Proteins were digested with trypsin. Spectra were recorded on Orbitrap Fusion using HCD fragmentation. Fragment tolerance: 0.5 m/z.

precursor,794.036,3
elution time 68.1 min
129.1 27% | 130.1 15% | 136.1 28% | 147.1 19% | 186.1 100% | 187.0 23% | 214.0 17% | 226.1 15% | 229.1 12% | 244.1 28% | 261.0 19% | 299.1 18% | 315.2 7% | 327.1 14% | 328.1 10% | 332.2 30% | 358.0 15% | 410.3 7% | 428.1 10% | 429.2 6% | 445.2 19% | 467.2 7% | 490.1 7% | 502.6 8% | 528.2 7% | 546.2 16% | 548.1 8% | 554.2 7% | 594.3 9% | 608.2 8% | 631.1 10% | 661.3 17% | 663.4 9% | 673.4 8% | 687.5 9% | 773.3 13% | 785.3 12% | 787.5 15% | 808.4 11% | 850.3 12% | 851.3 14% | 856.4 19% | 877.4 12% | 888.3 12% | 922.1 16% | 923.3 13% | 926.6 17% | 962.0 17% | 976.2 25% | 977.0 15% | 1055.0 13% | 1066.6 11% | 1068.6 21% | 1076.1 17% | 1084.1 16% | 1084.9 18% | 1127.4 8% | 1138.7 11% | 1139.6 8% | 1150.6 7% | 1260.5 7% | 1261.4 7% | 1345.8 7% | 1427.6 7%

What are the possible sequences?
NVNNEVHFFENNNFDTIANK
Reliability: very high

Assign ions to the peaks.
y1-18 129.1
y1 147.1
a2 186.1
b2 214.0
y2-17 244.1
y2 261.0
y3-17 315.2
y3 332.2
y4 445.2
y5-18 528.2
y5 546.2
b5-17 554.2
y6 661.3
y13(2+) 787.5
y7 808.4
b14-18(2+) 851.3
y18(2+) 1084.1
y10 1150.6
y11-18 1261.4

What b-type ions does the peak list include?
b2.

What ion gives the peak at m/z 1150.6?
The ion y10 accounts for m/z 1150.6: the last 10 residues (NNNFDTIANK), charge 1+.

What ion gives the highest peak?
You are looking at a2 at m/z 186.1, which corresponds to the first 2 residues (NV), charge 1+, minus CO.